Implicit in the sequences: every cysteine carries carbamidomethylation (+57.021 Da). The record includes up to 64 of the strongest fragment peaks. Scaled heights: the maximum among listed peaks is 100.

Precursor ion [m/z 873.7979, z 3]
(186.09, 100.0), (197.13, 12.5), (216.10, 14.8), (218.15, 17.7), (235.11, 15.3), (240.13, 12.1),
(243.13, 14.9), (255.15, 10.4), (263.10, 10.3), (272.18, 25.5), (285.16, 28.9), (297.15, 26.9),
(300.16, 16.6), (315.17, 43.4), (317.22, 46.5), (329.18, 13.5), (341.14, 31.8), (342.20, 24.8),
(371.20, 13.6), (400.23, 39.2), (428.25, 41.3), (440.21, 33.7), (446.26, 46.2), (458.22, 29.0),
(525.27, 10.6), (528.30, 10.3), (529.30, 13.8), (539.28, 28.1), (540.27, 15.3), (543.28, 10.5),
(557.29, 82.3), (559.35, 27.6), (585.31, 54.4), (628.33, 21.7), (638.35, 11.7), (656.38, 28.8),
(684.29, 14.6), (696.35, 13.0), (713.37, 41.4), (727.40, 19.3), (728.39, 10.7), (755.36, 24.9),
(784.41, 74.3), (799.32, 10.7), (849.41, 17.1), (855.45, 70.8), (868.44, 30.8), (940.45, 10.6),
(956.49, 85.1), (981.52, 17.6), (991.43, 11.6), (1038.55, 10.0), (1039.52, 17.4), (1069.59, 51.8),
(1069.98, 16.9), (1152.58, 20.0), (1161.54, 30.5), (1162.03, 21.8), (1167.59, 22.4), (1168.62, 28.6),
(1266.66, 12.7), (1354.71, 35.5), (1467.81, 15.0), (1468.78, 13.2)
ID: ANVPAGDVSEVILGQ[Deamidated]VLTAAQGQGPAR
Probability correct: 95%
Modified residues: deamidation on Q15
Chemical formula: C112H187N33O39
Monoisotopic mass: 2618.3664 Da
Backbone bonds with an ion: 15 of 26
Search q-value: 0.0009
Protein: Beta-ketothiolase (SAMN04488557_2762, A0A1I7NQC3)
Precursor neutral mass: 2618.372 Da
Fragment assignments: 400.23 y4; 528.30 y5 +Q; 585.31 y6 +G; 713.37 y7 +Q; 784.41 y8 +A; 855.45 y9 +A; 956.49 y10 +T; 1069.59 y11 +L; 1168.62 y12 +V; 1354.71 y14 +GQ[Deamidated]; 1467.81 y15 +L; 186.09 b2 +AN; 285.16 b3 +V; 940.45 b10; 1039.52 b11 +V; 1152.58 b12 +I; 696.35 y7-NH3; 197.13 int VP; 300.16 int LGQ[Deamidated]; 341.14 int PAGD; 342.20 int EVI; 440.21 int PAGDV

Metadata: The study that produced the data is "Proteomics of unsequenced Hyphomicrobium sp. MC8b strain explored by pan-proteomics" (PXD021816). Source organism: Hyphomicrobium sp. MC8b. Recorded for this sample: strain: MC8b; material: cells; medium: mineral minimal medium; time: exponential phase; genome: PRJEB40967. Proteolysis: trypsin. The measurements were made on Q Exactive HF.